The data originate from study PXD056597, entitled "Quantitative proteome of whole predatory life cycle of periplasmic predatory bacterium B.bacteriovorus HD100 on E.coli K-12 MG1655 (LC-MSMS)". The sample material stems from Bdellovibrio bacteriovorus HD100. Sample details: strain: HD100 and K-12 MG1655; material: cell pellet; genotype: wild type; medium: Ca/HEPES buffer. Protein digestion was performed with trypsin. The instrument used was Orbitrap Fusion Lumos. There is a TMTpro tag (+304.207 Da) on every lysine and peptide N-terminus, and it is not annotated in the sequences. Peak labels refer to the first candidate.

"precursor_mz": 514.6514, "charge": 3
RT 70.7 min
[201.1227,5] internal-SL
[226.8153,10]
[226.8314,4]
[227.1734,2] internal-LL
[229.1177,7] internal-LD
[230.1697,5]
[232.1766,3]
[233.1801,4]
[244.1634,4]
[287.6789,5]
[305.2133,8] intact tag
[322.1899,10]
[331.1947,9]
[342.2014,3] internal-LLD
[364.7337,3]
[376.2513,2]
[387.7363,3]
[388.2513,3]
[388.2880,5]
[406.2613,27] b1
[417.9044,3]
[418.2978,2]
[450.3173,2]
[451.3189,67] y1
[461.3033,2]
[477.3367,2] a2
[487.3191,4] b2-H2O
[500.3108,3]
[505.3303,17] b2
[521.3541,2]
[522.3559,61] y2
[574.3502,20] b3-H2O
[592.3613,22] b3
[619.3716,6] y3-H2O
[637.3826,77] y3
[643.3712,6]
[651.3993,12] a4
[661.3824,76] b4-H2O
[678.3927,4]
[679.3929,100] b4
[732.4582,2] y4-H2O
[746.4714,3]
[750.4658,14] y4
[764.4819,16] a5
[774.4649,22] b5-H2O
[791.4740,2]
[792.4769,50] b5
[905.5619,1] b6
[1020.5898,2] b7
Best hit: TVSSLLDAK (high, 99%)
Modified residues: only the fixed ones
Mass error: +0.1 ppm
Share of listed intensity explained: 86%
Bonds covered: 8 of 8
Source protein: Uncharacterized protein (Bd3761, Q6MH04)
Location: 129-137
Organism: Bdellovibrio bacteriovorus
Residues the ladder does not order: none